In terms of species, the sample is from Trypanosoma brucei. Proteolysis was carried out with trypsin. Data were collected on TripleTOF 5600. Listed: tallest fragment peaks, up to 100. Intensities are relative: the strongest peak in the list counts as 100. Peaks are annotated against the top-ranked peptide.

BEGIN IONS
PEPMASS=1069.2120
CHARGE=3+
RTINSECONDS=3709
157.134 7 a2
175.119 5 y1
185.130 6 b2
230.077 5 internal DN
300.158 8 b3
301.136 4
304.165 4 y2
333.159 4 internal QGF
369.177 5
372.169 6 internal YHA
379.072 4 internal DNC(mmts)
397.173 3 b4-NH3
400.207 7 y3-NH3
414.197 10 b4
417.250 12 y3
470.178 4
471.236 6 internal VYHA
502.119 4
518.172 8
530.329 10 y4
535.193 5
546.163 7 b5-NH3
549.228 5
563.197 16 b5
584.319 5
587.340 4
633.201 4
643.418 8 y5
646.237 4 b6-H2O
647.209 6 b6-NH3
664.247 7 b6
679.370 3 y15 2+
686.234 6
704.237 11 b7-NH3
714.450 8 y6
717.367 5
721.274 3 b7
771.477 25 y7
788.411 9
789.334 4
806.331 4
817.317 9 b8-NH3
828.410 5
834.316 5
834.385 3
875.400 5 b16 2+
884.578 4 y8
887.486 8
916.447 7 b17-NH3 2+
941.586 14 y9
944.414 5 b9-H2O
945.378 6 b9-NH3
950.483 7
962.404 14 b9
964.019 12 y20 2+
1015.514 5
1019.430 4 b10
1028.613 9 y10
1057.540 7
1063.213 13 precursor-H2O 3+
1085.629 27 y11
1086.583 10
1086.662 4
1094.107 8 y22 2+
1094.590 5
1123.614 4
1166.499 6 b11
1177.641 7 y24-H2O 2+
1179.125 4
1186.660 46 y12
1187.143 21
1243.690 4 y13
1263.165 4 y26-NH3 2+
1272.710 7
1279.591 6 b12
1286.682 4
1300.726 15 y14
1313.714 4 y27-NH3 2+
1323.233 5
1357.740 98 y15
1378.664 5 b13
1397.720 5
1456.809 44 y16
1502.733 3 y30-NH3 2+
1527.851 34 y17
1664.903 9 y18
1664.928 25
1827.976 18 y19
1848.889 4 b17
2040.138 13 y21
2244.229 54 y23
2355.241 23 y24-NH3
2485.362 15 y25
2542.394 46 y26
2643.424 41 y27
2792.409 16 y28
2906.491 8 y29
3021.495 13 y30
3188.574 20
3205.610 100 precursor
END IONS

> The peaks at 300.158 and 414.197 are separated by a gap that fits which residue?
Gap: 114.039 | Match: asparagine (N) | Residue mass: 114.043

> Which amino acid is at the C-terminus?
It is arginine (R).

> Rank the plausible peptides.
LADNC(mmts)TGLQGFLVYHAVGGGTGSGLGALLLER
ID confidence: firm, 99%